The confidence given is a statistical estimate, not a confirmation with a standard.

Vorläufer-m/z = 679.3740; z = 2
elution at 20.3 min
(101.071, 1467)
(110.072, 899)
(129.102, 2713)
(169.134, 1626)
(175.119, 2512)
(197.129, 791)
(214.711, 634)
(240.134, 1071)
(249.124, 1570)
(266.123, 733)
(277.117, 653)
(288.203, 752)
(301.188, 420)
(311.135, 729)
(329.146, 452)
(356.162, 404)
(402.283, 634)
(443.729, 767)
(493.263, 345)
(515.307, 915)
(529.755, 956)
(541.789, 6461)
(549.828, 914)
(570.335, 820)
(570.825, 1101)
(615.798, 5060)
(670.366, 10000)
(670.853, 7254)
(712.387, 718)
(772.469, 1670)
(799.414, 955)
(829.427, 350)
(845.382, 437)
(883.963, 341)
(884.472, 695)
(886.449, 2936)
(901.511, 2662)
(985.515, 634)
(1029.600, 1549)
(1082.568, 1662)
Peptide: EAQKELQEKVR
Estimated confidence: 99%
Molecular formula: C57H100N18O20; Calculated mass: 1356.7361 Da; Precursor error: -2.0 ppm; Explained intensity: 36%; Bond coverage: 5 of 10; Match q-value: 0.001; Species: Mus musculus; Measured neutral mass: 1356.733 Da
Identified fragments: 101.071 imm(Q); 175.119 y1; 311.135 b3-H2O; 329.146 b3; 402.283 y3; 515.307 y8(2+); 570.335 y9-H2O(2+); 570.825 y9-NH3(2+); 670.366 p-H2O(2+); 772.469 y6; 901.511 y7; 1029.600 y8

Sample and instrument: The sample material stems from Mus musculus. Protease used: trypsin. The spectra come from Q Exactive HF-X, and fragmentation was by HCD.